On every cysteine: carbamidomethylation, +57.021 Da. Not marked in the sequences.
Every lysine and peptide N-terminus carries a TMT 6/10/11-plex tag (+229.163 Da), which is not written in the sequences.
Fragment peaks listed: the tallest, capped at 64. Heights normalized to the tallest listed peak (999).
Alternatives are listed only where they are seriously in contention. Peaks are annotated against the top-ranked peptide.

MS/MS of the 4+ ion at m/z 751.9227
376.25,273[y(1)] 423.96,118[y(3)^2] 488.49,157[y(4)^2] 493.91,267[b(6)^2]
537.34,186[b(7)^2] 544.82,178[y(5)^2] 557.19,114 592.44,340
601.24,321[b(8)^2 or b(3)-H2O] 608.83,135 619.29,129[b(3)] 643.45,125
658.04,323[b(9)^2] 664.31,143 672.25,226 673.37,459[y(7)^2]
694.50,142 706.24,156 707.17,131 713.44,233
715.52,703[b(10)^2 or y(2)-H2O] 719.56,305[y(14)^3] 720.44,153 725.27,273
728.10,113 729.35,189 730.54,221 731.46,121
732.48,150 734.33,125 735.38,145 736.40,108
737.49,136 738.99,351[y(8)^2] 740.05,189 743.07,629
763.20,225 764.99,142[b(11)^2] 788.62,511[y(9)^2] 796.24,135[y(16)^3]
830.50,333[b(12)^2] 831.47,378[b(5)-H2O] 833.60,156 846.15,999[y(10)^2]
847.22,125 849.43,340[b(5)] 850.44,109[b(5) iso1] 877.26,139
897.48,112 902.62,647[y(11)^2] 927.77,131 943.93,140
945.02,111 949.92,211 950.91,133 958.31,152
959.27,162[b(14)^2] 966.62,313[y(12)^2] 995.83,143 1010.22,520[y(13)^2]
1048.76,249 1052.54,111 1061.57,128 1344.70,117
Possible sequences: {"LFETEHSQLDVMEQLELKK": 0.99}
Molecular formula: C126[13C]12H225N28[15N]3O40S; Monoisotopic mass: 3003.6559 Da; Mass error: +1.9 ppm; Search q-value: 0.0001; Order not fixed by the main ion series: L1-E3, T4-E5, E13-Q14, L17-K18

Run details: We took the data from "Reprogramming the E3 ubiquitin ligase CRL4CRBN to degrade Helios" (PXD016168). The sample derives from Homo sapiens. Conditions of this sample: run type: fraction series; strain: Jurkat; material: cells; health: T-cell acute lymphoblastic leukemia cell line; time: 4 hours; tmt channels: vehicle (DMSO) x3, ALV1 1 µM, ALV2 1 µM; fraction: 3. Digested with trypsin. The measurements used Orbitrap Fusion Lumos as the mass spectrometer and CID for fragmentation. Low-resolution MS/MS; allow 0.5 m/z on fragment masses.